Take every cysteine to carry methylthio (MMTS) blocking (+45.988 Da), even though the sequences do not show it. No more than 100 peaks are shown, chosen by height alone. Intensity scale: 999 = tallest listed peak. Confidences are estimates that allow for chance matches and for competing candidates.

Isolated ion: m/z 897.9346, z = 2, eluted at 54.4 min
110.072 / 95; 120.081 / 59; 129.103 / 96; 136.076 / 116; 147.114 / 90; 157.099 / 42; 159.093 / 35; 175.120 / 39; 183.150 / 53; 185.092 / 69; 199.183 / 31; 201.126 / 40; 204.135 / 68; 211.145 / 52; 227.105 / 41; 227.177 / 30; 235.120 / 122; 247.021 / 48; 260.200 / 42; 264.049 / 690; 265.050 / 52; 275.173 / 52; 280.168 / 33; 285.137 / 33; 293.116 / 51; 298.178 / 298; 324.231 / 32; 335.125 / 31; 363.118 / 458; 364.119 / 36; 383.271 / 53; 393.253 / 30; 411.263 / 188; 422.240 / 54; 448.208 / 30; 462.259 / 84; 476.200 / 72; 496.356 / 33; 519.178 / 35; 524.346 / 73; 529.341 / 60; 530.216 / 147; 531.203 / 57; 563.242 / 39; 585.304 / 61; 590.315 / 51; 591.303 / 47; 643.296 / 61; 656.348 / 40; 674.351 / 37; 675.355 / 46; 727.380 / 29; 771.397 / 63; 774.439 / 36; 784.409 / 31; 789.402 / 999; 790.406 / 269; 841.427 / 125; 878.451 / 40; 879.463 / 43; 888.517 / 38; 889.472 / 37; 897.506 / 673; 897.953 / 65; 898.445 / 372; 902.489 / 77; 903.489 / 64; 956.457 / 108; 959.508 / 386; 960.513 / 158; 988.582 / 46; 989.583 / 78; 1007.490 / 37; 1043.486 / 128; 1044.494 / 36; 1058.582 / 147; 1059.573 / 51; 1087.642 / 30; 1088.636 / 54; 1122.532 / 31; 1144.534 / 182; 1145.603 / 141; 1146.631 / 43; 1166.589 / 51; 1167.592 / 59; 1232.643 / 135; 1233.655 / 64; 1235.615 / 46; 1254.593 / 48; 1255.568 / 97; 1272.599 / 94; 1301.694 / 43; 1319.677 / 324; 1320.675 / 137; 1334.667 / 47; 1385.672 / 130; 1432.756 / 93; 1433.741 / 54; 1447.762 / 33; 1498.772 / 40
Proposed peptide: CNVISSSVGIPTESDLK (99%)
Molecular formula: C74H127N19O28S2
Precursor mass error: +0.4 ppm
Intensity explained: 51%
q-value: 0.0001
Precursor neutral mass: 1793.855 Da
Ions assigned:
147.11 y1
260.20 y2
462.26 y4
591.30 y5
789.40 y7
902.49 y8
959.51 y9
1058.58 y10
1145.60 y11
1232.64 y12
1319.68 y13
1432.76 y14
264.05 b2
363.12 b3
476.20 b4
563.24 b5
129.10 y1-H2O
771.40 y7-H2O
247.02 b2-NH3
335.13 a3
448.21 a4
157.10 int. VG
183.15 int. IP-CO
201.13 int. IS
211.15 int. IP
530.22 int. PTESD
643.30 int. PTESDL
265.05 b2 M+1
364.12 b3 M+1
790.41 y7 M+1
903.49 y8 M+1
960.51 y9 M+1
1233.66 y12 M+1
1320.68 y13 M+1

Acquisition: Material from Saccharomyces cerevisiae was analysed. The sample: material: mitochondria; method: Orbitrap Exploris 480, DDA positive mode. The enzyme used for digestion was trypsin.